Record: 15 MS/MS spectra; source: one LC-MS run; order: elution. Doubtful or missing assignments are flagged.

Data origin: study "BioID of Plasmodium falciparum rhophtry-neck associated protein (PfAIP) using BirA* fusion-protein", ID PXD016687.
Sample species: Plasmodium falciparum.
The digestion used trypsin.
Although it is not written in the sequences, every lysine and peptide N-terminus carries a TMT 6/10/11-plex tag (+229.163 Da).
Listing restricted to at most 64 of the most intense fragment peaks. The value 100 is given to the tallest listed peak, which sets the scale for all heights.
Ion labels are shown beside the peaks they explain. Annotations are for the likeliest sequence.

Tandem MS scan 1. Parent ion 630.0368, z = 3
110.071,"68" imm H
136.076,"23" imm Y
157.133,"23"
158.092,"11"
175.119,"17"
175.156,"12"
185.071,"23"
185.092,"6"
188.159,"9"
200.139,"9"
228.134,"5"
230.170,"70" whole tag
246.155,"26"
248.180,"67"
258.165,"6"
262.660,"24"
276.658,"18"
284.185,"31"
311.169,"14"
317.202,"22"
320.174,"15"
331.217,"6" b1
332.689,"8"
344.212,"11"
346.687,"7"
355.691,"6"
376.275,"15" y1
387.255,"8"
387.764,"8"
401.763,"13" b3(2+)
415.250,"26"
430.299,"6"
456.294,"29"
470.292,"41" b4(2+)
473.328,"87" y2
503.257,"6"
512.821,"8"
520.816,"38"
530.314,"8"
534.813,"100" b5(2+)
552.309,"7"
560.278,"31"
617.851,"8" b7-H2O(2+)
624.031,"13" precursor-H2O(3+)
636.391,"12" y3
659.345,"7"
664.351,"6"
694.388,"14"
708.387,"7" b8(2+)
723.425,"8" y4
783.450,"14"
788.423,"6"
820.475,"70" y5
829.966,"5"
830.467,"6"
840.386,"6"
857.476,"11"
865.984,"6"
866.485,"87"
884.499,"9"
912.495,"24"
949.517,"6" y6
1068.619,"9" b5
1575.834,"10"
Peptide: TNKHEPSYPK
Est. probability: 99%
Close rivals: none
Protein's organism: Plasmodium falciparum

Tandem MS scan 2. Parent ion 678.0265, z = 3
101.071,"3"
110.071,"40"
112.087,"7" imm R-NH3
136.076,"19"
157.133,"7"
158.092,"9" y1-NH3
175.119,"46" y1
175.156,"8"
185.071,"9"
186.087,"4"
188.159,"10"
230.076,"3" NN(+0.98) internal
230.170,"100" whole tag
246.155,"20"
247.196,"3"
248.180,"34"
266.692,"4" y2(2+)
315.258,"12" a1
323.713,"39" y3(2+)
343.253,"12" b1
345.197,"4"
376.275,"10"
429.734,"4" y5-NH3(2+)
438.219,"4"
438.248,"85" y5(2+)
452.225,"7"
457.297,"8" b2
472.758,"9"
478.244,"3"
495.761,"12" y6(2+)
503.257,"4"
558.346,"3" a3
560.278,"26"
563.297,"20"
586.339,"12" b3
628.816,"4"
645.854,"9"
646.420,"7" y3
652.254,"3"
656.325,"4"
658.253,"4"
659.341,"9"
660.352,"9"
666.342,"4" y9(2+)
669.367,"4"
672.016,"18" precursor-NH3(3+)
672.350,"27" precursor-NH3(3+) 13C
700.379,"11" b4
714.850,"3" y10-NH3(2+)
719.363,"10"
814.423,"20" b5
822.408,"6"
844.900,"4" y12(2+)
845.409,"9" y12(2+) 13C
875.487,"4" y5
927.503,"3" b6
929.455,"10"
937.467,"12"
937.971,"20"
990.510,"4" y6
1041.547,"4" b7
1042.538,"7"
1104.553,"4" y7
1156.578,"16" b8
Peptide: INENNINN(+0.98)NDNKR via the M+1 peak
Est. probability: 90%
Close rivals: none
Protein's organism: Plasmodium falciparum

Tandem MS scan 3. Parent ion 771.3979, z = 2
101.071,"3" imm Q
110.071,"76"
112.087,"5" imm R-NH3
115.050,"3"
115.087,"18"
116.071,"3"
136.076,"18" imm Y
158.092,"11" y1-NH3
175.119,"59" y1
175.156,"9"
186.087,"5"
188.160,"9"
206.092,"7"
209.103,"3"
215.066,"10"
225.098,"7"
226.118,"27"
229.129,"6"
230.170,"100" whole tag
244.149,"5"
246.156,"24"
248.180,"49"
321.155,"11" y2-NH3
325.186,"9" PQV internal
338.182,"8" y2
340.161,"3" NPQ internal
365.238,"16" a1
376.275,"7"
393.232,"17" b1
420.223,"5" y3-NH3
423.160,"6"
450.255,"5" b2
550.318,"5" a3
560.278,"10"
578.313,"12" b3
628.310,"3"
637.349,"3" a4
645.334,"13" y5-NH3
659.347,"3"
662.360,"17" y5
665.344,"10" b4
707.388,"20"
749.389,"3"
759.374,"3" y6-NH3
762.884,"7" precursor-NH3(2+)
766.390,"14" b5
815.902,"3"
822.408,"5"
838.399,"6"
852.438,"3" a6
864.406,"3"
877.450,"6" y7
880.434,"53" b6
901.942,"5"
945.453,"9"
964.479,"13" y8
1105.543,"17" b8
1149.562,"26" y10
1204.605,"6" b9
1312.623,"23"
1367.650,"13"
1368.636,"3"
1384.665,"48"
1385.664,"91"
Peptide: YGQSTNPQVYR
Est. probability: 99%
Close rivals: none
Protein's organism: Plasmodium falciparum

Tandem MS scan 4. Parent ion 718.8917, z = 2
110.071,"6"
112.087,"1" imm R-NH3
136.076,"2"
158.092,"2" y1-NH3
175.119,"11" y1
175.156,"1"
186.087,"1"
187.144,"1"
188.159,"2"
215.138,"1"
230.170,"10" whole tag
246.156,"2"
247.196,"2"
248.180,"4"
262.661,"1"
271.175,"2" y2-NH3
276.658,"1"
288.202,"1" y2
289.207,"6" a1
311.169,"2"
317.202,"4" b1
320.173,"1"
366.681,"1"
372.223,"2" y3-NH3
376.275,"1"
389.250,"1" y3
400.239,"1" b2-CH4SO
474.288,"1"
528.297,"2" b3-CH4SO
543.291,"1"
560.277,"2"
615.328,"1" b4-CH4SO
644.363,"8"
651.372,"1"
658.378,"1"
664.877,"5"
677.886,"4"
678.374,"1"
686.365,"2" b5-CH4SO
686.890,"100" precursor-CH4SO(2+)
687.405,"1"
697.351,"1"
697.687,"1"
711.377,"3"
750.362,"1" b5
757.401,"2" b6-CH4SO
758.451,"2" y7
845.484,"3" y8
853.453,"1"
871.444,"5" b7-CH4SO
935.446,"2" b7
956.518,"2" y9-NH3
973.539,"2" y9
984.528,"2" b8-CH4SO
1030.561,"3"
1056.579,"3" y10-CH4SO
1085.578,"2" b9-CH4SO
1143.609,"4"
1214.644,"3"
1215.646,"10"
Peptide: SM(+15.99)QSAANITLR
Est. probability: 99%
Close rivals: none
Protein's organism: Plasmodium falciparum

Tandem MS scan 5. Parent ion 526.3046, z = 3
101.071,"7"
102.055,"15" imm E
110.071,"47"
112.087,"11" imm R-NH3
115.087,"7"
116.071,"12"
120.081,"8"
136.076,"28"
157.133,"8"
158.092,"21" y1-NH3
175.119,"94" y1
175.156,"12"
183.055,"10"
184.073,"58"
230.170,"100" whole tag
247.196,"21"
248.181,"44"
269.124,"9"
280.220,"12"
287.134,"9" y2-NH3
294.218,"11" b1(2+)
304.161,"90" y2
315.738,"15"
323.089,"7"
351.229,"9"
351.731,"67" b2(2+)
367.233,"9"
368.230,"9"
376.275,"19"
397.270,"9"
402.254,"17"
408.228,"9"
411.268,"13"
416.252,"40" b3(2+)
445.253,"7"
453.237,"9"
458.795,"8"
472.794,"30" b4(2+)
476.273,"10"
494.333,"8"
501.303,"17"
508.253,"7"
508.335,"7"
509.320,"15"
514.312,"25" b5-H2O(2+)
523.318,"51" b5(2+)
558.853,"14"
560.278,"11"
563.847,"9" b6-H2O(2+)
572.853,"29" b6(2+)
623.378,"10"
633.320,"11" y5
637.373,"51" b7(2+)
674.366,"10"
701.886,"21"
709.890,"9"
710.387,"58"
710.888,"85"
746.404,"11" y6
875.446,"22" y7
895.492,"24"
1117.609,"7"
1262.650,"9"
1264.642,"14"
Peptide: KDELTVEER
Est. probability: 99%
Close rivals: none
Protein's organism: Plasmodium falciparum

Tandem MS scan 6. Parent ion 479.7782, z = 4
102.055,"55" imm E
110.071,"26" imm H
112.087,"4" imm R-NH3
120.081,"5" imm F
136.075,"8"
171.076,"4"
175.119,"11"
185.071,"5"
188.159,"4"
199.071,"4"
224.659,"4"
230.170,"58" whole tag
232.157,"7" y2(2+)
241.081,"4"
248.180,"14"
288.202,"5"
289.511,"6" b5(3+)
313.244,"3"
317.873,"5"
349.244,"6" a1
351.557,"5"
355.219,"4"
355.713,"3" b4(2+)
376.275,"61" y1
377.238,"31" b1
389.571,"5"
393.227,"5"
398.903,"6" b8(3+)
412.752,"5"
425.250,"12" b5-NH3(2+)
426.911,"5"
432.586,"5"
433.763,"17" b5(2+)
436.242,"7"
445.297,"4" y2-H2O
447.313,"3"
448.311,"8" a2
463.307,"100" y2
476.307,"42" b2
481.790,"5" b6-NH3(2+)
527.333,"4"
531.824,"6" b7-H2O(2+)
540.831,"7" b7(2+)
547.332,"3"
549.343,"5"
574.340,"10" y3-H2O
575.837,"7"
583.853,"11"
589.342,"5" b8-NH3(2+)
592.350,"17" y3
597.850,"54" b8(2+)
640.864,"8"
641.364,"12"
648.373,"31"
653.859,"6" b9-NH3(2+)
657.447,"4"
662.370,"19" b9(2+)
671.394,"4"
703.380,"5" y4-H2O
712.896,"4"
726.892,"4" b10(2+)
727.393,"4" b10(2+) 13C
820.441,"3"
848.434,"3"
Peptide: FVPHRITNEESK via the M+1 peak
Est. probability: 99%
Close rivals: none
Protein's organism: Plasmodium falciparum

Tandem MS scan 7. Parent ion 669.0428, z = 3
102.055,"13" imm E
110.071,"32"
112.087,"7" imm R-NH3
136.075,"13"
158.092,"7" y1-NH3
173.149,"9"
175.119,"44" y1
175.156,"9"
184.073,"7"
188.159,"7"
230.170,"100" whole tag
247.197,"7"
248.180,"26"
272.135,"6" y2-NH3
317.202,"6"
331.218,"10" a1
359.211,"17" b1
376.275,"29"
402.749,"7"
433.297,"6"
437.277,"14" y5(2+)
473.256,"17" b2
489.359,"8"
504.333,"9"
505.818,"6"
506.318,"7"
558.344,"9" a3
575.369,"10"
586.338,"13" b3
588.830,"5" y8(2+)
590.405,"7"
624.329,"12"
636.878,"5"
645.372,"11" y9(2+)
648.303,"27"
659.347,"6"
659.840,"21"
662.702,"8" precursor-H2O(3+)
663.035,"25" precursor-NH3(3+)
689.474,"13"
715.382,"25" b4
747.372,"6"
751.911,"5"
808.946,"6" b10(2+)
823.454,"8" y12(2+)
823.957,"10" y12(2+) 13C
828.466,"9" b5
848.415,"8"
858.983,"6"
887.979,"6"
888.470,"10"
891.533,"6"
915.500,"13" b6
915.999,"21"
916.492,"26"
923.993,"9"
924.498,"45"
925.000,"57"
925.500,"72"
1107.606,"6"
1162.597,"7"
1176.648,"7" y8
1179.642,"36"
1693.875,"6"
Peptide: ENIELSSEQKVNR via the M+1 peak
Est. probability: 99%
Close rivals: none
Protein's organism: Plasmodium falciparum

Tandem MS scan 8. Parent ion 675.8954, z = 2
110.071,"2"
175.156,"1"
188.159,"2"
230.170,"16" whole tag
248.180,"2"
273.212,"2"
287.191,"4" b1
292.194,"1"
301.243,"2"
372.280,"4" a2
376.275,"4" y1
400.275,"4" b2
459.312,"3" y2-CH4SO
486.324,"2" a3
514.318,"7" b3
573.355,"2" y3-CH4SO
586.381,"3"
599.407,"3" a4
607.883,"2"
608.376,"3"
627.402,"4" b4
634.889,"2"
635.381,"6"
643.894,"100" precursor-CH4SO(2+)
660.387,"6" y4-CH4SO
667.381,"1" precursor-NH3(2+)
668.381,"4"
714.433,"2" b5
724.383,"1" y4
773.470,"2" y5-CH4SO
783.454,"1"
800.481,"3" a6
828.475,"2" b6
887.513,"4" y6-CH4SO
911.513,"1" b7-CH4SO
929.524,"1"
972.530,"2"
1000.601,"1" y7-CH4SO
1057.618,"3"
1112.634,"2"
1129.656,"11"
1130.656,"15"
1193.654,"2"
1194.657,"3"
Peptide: GINISNM(+15.99)K
Est. probability: 90%
Close rivals: none
Protein's organism: Plasmodium falciparum

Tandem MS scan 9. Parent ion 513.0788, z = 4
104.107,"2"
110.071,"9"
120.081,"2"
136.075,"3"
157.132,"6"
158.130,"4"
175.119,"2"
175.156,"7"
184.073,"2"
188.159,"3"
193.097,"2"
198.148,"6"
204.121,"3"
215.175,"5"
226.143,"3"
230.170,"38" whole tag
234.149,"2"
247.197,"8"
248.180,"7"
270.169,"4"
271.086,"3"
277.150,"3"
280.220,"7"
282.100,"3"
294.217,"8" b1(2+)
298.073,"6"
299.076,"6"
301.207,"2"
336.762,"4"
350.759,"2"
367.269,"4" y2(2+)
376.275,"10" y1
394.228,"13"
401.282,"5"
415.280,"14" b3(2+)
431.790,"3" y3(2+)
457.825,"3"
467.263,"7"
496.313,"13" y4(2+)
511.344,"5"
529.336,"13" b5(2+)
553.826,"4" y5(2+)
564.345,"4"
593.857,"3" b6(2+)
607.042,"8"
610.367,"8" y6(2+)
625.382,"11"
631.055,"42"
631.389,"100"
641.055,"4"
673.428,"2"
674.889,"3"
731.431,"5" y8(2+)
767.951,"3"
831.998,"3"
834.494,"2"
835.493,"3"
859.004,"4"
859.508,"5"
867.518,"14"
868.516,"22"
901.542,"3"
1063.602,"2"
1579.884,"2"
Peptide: KEIIDEEKK via the M+1 peak
Est. probability: 50%
Close rivals: KELLDEEKK via the M+1 peak (50%)
Mass alone cannot separate the I and L versions.

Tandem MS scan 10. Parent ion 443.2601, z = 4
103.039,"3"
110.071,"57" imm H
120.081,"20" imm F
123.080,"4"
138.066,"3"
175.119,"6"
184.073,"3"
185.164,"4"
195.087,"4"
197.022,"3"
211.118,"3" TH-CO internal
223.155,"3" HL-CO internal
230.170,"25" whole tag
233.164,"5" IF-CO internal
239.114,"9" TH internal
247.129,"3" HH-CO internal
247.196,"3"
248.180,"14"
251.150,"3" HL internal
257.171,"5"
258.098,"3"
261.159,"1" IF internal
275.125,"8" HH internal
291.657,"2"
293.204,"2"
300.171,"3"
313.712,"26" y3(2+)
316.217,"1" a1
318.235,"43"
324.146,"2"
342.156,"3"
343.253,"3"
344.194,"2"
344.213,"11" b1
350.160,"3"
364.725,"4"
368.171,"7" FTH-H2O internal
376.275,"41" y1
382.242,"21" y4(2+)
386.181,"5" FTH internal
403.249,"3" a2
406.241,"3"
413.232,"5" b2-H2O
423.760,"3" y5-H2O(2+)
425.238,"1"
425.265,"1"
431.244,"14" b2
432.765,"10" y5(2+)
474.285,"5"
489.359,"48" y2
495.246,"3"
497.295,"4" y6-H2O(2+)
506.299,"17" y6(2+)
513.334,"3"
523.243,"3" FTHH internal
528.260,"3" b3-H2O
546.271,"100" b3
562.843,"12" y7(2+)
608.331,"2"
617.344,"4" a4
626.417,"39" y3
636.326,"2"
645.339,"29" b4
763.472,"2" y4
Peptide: NSDVIFTHHLK via the M+1 peak
Est. probability: 99%
Close rivals: none
Protein's organism: Plasmodium falciparum

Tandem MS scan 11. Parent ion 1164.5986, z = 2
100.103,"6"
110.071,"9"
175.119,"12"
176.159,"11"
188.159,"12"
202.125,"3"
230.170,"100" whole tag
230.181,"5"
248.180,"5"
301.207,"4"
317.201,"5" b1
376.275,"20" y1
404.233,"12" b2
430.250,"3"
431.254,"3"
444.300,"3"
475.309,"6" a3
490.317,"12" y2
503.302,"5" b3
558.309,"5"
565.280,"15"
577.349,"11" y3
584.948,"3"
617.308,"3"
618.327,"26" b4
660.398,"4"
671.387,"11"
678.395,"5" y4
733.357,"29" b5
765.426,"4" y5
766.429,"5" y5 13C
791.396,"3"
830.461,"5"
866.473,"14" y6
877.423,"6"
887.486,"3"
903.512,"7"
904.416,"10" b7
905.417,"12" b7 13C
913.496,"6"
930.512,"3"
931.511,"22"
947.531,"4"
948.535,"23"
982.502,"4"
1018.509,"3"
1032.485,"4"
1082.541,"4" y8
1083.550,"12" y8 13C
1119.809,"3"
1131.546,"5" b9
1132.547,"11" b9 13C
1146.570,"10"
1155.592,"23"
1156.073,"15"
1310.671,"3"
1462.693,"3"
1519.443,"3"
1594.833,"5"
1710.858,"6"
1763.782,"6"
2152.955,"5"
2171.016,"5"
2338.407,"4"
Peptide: SSVDDGNINLTDTSTSNK via the M+2 peak
Est. probability: 98%
Close rivals: none

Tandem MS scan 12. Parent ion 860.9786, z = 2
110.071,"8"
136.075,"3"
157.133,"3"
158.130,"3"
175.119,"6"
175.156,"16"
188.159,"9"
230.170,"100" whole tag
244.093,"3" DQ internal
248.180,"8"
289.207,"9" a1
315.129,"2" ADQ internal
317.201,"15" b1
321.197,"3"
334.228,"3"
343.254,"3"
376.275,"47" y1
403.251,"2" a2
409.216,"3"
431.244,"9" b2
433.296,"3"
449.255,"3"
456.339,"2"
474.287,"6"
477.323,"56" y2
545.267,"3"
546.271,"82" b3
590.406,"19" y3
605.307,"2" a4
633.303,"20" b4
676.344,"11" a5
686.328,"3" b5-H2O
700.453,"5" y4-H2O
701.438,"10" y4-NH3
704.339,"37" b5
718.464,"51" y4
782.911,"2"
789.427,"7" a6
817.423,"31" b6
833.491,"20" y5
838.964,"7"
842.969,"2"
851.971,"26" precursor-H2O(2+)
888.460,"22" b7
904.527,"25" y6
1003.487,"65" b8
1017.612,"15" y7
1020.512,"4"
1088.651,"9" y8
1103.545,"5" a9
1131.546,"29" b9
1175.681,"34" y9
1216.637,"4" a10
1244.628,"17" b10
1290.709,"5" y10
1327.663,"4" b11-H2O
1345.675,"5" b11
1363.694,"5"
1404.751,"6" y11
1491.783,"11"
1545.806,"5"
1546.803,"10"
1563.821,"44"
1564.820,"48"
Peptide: SNN(+0.98)SALADQITK
Est. probability: 99%
Close rivals: none
Protein's organism: Plasmodium falciparum

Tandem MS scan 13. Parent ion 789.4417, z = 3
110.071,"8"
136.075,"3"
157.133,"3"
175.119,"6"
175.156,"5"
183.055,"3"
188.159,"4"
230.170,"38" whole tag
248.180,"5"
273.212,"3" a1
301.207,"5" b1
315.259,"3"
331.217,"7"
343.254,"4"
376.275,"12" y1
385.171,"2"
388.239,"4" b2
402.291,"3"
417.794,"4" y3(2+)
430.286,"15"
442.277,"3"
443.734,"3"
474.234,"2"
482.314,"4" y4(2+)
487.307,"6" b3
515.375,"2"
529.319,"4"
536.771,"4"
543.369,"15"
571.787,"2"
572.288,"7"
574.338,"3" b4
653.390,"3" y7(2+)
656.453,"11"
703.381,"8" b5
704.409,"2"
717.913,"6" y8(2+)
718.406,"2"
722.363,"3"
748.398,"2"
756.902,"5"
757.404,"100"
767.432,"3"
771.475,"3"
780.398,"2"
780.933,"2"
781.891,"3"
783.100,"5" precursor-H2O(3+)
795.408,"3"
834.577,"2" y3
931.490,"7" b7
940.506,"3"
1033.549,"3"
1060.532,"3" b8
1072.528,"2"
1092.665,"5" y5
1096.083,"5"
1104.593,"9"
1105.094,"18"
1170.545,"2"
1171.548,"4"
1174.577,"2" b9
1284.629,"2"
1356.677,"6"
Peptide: ASVSEIN(+0.98)ENVEETKK via the M+1 peak
Est. probability: 90%
Close rivals: none
Protein's organism: Plasmodium falciparum

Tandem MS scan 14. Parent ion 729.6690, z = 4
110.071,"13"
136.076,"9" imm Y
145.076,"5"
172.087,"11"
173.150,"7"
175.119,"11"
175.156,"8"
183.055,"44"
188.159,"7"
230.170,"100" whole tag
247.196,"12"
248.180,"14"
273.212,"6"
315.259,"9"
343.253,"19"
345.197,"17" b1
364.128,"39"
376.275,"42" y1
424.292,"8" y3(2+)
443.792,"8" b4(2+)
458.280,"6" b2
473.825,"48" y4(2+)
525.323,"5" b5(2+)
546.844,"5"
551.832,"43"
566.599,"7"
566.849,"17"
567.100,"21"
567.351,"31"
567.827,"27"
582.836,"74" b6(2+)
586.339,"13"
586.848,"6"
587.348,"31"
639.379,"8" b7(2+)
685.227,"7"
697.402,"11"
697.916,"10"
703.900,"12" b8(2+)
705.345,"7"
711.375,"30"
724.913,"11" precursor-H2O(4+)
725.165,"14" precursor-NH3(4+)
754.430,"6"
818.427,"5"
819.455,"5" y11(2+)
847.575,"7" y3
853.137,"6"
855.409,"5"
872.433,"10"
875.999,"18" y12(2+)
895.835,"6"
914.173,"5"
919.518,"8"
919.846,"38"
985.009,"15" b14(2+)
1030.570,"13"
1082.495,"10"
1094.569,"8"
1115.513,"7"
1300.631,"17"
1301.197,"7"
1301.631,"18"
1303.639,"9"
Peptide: DIAKYDLESSSSVDVNKK via the M+1 peak
Est. probability: 99%
Close rivals: none
Protein's organism: Plasmodium falciparum

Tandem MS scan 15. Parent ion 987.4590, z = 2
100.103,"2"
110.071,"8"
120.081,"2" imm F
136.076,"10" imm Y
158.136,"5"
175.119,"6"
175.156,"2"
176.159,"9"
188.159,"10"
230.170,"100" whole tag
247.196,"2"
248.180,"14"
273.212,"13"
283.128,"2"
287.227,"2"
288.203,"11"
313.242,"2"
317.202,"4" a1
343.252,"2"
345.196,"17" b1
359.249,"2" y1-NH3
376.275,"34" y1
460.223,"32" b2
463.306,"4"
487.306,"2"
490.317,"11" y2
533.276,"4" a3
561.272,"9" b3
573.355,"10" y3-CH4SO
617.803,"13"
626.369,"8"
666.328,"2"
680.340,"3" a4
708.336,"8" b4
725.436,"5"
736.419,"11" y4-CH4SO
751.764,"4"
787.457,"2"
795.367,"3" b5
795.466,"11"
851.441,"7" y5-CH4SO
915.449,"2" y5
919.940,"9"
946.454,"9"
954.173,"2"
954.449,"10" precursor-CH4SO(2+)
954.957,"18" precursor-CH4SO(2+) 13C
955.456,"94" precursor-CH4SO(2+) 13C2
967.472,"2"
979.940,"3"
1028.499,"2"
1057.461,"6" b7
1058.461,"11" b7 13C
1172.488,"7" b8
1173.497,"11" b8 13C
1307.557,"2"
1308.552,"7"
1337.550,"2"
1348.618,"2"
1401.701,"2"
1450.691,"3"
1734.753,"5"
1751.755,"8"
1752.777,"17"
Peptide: DDTFSFDDYM(+15.99)NK via the M+2 peak
Est. probability: 99%
Close rivals: none
Protein's organism: Plasmodium falciparum